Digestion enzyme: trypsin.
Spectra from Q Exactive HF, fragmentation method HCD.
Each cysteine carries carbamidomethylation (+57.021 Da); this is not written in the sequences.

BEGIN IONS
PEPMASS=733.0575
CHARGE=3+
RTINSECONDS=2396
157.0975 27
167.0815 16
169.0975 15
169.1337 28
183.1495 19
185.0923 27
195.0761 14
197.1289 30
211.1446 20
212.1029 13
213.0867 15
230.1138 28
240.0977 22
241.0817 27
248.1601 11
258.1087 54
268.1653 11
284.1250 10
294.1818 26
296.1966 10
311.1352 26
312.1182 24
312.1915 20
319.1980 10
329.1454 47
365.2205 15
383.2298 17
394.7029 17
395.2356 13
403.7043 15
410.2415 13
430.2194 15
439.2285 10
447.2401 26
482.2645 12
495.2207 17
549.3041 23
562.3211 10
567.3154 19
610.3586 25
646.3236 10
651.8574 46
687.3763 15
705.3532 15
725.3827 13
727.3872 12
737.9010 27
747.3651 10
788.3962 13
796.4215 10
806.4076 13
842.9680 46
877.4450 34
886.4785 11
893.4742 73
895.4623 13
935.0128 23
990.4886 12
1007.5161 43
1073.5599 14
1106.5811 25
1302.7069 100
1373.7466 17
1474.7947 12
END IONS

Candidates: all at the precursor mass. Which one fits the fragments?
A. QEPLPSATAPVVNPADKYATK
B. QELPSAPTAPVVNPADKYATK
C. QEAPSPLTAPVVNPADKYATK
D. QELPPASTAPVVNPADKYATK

Choice C, QEAPSPLTAPVVNPADKYATK.

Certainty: 0.99
Peaks accounted for: 1302.7069 is y12; 893.4742 is y8; 258.1087 is b2; 329.1454 is b3; 842.9680 is y16^2+; 651.8574 is y12^2+; 1007.5161 is y9; 877.4450 is b9-18; 197.1289 is int PV; 230.1138 is a2; 169.1337 is int PV-28; 185.0923 is int PS; 241.0817 is b2-17; 157.0975 is int PS-28; 737.9010 is y14^2+; 294.1818 is int PLT-18; 447.2401 is y8^2+; 311.1352 is b3-18; 610.3586 is y5; 1106.5811 is y10; 312.1182 is b3-17; 935.0128 is y18^2+; 240.0977 is b2-18; 211.1446 is int PL; 312.1915 is int PLT; 183.1495 is int PL-28; 567.3154 is int PSPLTA; 383.2298 is int PLTA; 495.2207 is b5-18; 1373.7466 is y13; 167.0815 is int PS-18; 169.0975 is int AP; 687.3763 is y13^2+; 705.3532 is b7-18; 1073.5599 is b11-18; 895.4623 is b9; 212.1029 is int NP; 725.3827 is y6; 806.4076 is b8-18; 410.2415 is int PVVN; 727.3872 is precursor-17^3+; 482.2645 is y4; 990.4886 is y9-17; 1474.7947 is y14; 248.1601 is y2; 886.4785 is y17^2+; 268.1653 is int APV; 646.3236 is int PADKYA; 296.1966 is int PVV; 796.4215 is y7; 284.1250 is int PAD; 319.1980 is y3